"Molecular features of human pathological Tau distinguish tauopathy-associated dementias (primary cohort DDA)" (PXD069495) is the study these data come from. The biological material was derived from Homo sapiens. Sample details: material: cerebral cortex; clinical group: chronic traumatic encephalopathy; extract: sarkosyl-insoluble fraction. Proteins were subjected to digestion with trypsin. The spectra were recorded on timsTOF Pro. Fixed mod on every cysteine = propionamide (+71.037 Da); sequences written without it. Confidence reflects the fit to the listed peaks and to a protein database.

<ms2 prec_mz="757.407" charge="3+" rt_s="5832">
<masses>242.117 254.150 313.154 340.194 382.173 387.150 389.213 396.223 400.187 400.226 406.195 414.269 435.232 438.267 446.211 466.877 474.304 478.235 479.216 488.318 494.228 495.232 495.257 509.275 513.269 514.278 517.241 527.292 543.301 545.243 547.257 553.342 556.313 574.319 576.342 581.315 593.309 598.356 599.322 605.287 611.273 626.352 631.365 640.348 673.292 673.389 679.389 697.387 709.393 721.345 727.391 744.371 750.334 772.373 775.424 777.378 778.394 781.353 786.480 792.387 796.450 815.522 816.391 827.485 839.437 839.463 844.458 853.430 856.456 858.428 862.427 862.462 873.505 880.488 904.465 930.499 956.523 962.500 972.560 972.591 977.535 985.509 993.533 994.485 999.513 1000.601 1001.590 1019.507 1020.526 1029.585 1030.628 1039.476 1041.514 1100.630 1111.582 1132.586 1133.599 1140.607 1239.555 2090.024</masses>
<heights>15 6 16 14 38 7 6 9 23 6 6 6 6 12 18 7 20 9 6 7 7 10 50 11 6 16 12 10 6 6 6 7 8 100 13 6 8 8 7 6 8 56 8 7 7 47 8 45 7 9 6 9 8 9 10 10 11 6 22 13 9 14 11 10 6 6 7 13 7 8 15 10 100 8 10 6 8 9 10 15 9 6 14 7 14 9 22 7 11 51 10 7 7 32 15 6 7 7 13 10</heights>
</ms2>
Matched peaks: 574.32 y6; 673.39 y7; 786.48 y8; 873.51 y9; 972.56 y10; 1029.59 y11; 1100.63 y12; 242.12 b2; 313.15 b3; 400.19 b4; 513.27 b5; 626.35 b6; 697.39 b7; 556.31 y6-H2O; 598.36 y13-H2O^2; 382.17 b4-H2O; 495.26 b5-H2O; 679.39 b7-H2O; 853.43 b8-H2O; 1039.48 b10-H2O
Ranking:
  [+42.0106]-AQASLLACEGLAGVSLVPTAASK | secure
Bond coverage: 13 of 22; Source protein: Zinc finger protein 740 (ZNF740, Q8NDX6); Organism: Homo sapiens; Residues whose order the peaks leave open: A1-Q2, C8-L11, P18-K23